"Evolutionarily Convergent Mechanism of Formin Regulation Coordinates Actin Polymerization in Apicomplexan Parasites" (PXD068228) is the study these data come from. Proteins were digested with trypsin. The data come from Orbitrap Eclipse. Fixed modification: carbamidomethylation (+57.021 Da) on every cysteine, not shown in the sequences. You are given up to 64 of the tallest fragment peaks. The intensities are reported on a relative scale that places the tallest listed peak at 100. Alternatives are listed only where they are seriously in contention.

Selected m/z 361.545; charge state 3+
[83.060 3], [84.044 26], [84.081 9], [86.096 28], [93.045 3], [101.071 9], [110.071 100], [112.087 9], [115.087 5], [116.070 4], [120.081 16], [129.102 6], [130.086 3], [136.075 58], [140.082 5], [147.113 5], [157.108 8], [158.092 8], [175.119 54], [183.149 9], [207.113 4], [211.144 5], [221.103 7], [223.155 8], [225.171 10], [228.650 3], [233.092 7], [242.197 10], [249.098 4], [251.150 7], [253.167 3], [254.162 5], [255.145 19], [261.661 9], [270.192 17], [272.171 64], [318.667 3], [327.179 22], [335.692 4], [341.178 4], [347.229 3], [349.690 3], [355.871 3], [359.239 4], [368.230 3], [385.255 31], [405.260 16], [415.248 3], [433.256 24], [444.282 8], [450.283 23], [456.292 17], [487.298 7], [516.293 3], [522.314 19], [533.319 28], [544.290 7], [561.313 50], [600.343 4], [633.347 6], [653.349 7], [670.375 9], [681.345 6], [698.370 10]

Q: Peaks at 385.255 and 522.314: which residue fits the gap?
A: Gap 137.059: histidine (H), residue mass 137.059.

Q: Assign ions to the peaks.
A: 84.044 -> Imm-Q-NH3 | 86.096 -> Imm-L/I | 101.071 -> Imm-Q | 110.071 -> Imm-H | 112.087 -> Imm-R-NH3 | 136.075 -> Imm-Y | 157.108 -> y1-H2O | 158.092 -> y1-NH3 | 175.119 -> y1 | 183.149 -> internal-LP-CO | 211.144 -> internal-LP | 223.155 -> internal-HL-CO | 242.197 -> a2 | 251.150 -> internal-HL | 253.167 -> b2-NH3 | 254.162 -> y2-H2O | 255.145 -> y2-NH3 | 261.661 -> y4++ | 270.192 -> b2 | 272.171 -> y2 | 341.178 -> b5-NH3++ | 349.690 -> b5++ | 355.871 -> prec-NH3+++ | 368.230 -> y3-NH3 | 385.255 -> y3 | 405.260 -> a3 | 415.248 -> b3-H2O | 433.256 -> b3 | 522.314 -> y4 | 533.319 -> a4 | 544.290 -> b4-NH3 | 561.313 -> b4 | 633.347 -> y5-NH3 | 670.375 -> a5 | 681.345 -> b5-NH3 | 698.370 -> b5

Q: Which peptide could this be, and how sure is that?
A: RIYQHLPR
Match confidence: 99%
Other candidates: none in contention

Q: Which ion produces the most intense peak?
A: m/z 110.071 = Imm-H; the immonium ion of histidine.

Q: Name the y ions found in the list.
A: y1, y2, y3 and y4.

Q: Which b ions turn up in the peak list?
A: b2, b3, b4 and b5.

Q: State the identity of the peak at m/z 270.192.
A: m/z 270.192, ion b2, the first 2 residues (RI), charge 1+.